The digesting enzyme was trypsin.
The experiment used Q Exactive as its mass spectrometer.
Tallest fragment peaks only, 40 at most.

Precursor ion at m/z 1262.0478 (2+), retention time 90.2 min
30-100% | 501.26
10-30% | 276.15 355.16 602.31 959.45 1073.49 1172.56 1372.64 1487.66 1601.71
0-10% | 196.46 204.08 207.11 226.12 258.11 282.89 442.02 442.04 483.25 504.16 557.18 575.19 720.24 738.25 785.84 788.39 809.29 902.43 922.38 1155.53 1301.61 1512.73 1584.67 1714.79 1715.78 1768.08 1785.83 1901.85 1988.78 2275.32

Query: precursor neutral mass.
2522.081 Da, calculated as (m/z − 1.00728) × 2.

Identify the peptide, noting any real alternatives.
  AYSGDEDALNDAEVNGNWTPQEK | 99%

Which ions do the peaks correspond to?
- y2, 276.15
- y4, 501.26
- y5, 602.31
- y6, 788.39
- y7, 902.43
- y8, 959.45
- y9, 1073.49
- y10, 1172.56
- y11, 1301.61
- y12, 1372.64
- y13, 1487.66
- y14, 1601.71
- y15, 1714.79
- y16, 1785.83
- b7, 738.25
- b8, 809.29
- b9, 922.38
- y4-H2O, 483.25
- y10-NH3, 1155.53
- y14-NH3, 1584.67
- b7-H2O, 720.24
- a2, 207.11
- int(PQ), 226.12
- int(QE), 258.11
- int(PQE), 355.16
- y15 iso1, 1715.78

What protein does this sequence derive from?
Programmed cell death protein 4 (pdcd4a, A0A671X7B3), residues 30 to 52.